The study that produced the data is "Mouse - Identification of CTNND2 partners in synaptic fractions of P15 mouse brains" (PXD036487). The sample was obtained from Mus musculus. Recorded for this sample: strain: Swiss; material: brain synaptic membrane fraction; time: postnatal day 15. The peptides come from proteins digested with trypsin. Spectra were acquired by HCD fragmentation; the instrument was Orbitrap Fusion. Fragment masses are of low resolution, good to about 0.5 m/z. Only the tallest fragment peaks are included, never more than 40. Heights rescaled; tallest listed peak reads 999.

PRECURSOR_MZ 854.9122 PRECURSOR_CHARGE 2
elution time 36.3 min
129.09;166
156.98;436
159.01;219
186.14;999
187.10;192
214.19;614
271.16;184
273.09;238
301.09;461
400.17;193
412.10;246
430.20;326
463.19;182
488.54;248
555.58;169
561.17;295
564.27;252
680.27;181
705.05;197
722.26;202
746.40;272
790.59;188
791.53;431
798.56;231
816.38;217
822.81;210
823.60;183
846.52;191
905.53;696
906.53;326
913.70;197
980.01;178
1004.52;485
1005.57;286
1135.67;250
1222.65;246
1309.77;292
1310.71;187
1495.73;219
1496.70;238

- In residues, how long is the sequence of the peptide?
  The peptide has 17 residues.

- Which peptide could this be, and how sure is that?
  NVGESSMVNGGLTSQTK, 0.99

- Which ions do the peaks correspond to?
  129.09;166 [y1-H2O]
156.98;436 [?]
159.01;219 [?]
186.14;999 [a2]
187.10;192 [?]
214.19;614 [b2]
271.16;184 [b3]
273.09;238 [?]
301.09;461 [?]
400.17;193 [b4]
412.10;246 [?]
430.20;326 [?]
463.19;182 [y4]
488.54;248 [?]
555.58;169 [?]
561.17;295 [?]
564.27;252 [y5]
680.27;181 [?]
705.05;197 [?]
722.26;202 [?]
746.40;272 [?]
790.59;188 [?]
791.53;431 [y8]
798.56;231 [?]
816.38;217 [?]
822.81;210 [?]
823.60;183 [?]
846.52;191 [?]
905.53;696 [y9]
906.53;326 [y9 iso1]
913.70;197 [?]
980.01;178 [?]
1004.52;485 [y10]
1005.57;286 [y10 iso1]
1135.67;250 [y11]
1222.65;246 [y12]
1309.77;292 [y13]
1310.71;187 [y13 iso1]
1495.73;219 [y15]
1496.70;238 [y15 iso1]